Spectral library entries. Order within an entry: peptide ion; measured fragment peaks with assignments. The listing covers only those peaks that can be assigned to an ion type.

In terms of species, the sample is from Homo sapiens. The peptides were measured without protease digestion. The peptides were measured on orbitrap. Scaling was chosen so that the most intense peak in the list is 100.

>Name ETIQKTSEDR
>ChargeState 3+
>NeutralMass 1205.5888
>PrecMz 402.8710
m/z  INTENSITY  ion
863.419  3  y7
735.364  54  y6
717.360  2  y6-H2O
607.269  72  y5
590.248  2  y5-NH3
589.259  10  y5-H2O
539.281  2  y9 2+
506.222  43  y4
488.757  8  y8 2+
488.212  2  y4-H2O
432.214  8  y7 2+
419.190  19  y3
401.179  3  y3-H2O
359.675  6  y6-NH3 2+
359.183  6  y6-H2O 2+
343.199  3  TIQ internal
326.173  8  b3-H2O
290.146  24  y2
273.119  2  y2-NH3
257.162  2  QK internal
253.613  2  y4 2+
242.150  9  IQ internal
213.087  11  b2-H2O
203.104  5  a2
175.119  29  y1
158.094  2  y1-NH3
112.088  3  imm R-NH3
102.056  13  a1
101.072  10  imm Q
86.097  100  imm L/I
84.082  31  imm K-NH3
84.045  20  imm E-H2O
Estimated probability: 0.99

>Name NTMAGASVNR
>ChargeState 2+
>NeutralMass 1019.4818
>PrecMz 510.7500
m/z  INTENSITY  ion
805.399  75  y8
674.359  100  y7
603.322  88  y6
546.299  9  y5
475.265  18  y4
347.139  10  b3
329.130  8  b3-H2O
216.098  38  b2
198.088  12  b2-H2O
175.120  38  y1
112.087  9  imm R-NH3
104.053  26  imm M
74.061  17  imm T
72.082  13  imm V
Estimated probability: 0.99